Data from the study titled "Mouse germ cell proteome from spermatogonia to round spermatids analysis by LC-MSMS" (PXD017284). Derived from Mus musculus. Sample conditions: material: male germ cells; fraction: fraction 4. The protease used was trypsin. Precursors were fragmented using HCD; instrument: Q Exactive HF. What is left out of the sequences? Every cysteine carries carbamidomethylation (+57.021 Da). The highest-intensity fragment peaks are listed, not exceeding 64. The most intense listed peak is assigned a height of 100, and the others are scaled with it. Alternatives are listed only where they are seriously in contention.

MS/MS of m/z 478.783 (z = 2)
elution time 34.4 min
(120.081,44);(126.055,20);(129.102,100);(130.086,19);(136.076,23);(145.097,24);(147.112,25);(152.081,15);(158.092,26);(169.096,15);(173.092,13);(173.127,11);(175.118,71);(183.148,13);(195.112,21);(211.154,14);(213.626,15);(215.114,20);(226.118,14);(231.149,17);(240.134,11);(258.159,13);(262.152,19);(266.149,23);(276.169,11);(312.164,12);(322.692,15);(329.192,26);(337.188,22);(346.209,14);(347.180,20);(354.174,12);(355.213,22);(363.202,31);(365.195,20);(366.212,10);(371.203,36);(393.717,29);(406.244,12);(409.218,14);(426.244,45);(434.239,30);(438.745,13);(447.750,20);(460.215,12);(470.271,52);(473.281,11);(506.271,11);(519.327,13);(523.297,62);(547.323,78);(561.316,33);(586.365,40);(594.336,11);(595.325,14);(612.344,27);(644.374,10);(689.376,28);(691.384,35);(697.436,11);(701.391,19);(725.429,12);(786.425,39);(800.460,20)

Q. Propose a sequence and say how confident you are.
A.
1. RVDIAGLGR (0.99)

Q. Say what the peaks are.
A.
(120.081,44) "none";(126.055,20) "none";(129.102,100) "none";(130.086,19) "none";(136.076,23) "none";(145.097,24) "none";(147.112,25) "none";(152.081,15) "none";(158.092,26) "y1-NH3";(169.096,15) "none";(173.092,13) "none";(173.127,11) "none";(175.118,71) "y1";(183.148,13) "none";(195.112,21) "none";(211.154,14) "none";(213.626,15) "none";(215.114,20) "y2-NH3";(226.118,14) "none";(231.149,17) "none";(240.134,11) "none";(258.159,13) "none";(262.152,19) "none";(266.149,23) "none";(276.169,11) "none";(312.164,12) "none";(322.692,15) "none";(329.192,26) "none";(337.188,22) "none";(346.209,14) "none";(347.180,20) "none";(354.174,12) "b3-NH3";(355.213,22) "none";(363.202,31) "none";(365.195,20) "none";(366.212,10) "none";(371.203,36) "b3";(393.717,29) "none";(406.244,12) "none";(409.218,14) "none";(426.244,45) "none";(434.239,30) "none";(438.745,13) "none";(447.750,20) "none";(460.215,12) "none";(470.271,52) "precursor-NH3++";(473.281,11) "y5";(506.271,11) "none";(519.327,13) "none";(523.297,62) "none";(547.323,78) "none";(561.316,33) "none";(586.365,40) "y6";(594.336,11) "b6-H2O";(595.325,14) "none";(612.344,27) "b6";(644.374,10) "none";(689.376,28) "none";(691.384,35) "none";(697.436,11) "a7";(701.391,19) "y7";(725.429,12) "b7";(786.425,39) "none";(800.460,20) "y8"
Probably mixed in: LPPPAAPPPAPPPGR, 3+, precursor 477.94. Ions: y3 329.192, y4 426.244, y5 523.297, b6 547.323, b7 644.374, y7 691.384